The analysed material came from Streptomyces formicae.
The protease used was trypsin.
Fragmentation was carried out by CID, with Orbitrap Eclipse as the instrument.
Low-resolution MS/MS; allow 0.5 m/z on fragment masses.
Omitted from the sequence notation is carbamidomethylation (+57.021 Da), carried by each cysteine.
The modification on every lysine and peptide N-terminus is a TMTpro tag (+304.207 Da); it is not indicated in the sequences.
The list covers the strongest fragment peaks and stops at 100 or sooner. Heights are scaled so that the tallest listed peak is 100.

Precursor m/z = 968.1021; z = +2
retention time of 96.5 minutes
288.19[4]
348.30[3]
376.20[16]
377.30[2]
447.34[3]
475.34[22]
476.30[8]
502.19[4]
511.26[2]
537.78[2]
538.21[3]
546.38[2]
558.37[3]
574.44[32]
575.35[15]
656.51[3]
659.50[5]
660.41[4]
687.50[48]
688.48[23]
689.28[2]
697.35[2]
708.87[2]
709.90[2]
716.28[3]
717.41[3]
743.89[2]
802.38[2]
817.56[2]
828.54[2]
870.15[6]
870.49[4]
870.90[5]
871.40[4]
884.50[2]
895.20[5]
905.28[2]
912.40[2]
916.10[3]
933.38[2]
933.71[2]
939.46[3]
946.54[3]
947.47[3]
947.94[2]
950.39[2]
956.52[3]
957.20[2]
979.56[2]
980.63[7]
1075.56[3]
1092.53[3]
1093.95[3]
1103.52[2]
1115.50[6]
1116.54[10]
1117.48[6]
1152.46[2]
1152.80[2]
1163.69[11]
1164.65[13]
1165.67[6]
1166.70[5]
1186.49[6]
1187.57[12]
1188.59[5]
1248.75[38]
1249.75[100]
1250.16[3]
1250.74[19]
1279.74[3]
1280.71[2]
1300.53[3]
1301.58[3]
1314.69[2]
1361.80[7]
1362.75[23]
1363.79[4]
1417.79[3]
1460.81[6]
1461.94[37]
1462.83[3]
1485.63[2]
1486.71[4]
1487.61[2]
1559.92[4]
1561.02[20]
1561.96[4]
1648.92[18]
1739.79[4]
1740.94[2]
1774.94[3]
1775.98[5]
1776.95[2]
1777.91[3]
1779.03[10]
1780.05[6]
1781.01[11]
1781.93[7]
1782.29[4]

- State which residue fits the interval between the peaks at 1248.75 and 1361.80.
  Peak-to-peak difference 113.05; matches leucine or isoleucine (L/I), residue mass 113.08.

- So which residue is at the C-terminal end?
  It is arginine (R).

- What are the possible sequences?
  AVVIPATPLLGPVDLR
Conf.: almost certain
Other contenders: none

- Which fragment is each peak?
  y2: 288.19
y4: 502.19
y6: 656.51
y9: 979.56
y12: 1248.75
y13: 1361.80
y14: 1460.81
y15: 1559.92
b1: 376.20
b2: 475.34
b3: 574.44
b4: 687.50
b7: 956.52
b10: 1279.74
a1: 348.30
a2: 447.34
a3: 546.38
a4: 659.50
b1 iso1: 377.30
b2 iso1: 476.30
b3 iso1: 575.35
b4 iso1: 688.48
b10 iso1: 1280.71

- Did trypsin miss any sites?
  No missed cleavages.

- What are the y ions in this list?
  y2, y4, y6, y9, y12, y13, y14 and y15.

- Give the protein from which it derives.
  Acetyl-coenzyme A synthetase (KY5_6513, A0A291QII7), residues 121 to 136; the same sequence is also encoded elsewhere (other genes: 1).

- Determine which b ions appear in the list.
  b1, b2, b3, b4, b7 and b10.